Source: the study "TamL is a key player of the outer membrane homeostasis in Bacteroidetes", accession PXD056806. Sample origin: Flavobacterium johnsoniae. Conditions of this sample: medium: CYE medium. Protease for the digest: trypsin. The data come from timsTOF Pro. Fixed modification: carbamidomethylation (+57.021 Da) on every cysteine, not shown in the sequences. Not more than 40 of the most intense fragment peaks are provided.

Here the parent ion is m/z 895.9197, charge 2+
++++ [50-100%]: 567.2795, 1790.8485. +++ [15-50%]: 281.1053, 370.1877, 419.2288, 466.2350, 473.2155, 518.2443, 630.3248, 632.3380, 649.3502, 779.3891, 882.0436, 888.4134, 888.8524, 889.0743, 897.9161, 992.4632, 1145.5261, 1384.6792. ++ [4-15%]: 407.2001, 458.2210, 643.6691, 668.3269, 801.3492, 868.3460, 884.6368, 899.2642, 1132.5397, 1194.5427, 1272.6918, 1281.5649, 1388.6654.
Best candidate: TFGTAGLENTMTTFN[+0.9840]GK - doubtful, 35%; else something unlisted - leaning, 65%
Fragment ions: 407.2001 b4; 466.2350 y4; 567.2795 y5; 630.3248 b7-H2O; 668.3269 y6; 992.4632 b10